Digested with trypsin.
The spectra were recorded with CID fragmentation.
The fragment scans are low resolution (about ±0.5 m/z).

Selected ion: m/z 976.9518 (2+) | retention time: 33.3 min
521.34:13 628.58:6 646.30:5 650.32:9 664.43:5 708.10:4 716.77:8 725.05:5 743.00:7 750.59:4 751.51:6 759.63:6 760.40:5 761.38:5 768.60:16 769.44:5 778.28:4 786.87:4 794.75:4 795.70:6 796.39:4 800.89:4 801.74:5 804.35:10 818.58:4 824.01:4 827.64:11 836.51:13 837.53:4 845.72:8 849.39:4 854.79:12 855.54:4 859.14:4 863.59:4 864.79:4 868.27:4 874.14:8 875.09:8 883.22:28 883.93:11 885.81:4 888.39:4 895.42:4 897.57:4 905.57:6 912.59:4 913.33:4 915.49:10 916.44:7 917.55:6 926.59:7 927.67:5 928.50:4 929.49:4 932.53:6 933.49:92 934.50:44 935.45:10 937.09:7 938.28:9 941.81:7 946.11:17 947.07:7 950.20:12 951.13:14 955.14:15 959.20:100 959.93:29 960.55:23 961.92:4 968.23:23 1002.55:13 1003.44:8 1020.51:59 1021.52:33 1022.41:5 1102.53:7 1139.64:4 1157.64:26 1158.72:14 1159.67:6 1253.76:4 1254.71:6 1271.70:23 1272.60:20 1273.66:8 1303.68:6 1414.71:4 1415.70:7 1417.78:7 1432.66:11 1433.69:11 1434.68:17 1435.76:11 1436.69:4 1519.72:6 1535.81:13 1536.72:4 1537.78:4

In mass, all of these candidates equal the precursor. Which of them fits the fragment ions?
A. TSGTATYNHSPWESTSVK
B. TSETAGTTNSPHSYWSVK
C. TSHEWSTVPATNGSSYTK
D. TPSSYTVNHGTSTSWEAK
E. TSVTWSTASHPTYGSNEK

It is A, TSGTATYNHSPWESTSVK.

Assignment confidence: 99%
Peak annotations: y5 at 521.34, y6 at 650.32, y7 at 836.51, y10 at 1157.64, y11 at 1271.70, y12 at 1434.68, y13 at 1535.81, y13^2 at 768.60, y16^2 at 883.22, b8 at 796.39, b12 at 1303.68, b13 at 1432.66, b14 at 1519.72, y10-H2O at 1139.64, y11-H2O at 1253.76, y11-NH3 at 1254.71, y12-NH3 at 1417.78, y16-H2O^2 at 874.14, b7-H2O at 664.43, b13-H2O at 1414.71, b13-NH3 at 1415.70, b9-H2O or y8-H2O at 915.49, y8 or b9 at 933.49, y9-H2O or b10-H2O at 1002.55, y9 or b10 at 1020.51, prec-H2O^2 at 968.23, y7 13C at 837.53, y10 13C at 1158.72, y11 13C at 1272.60, b13 13C at 1433.69, y12 13C at 1435.76, y13 13C at 1536.72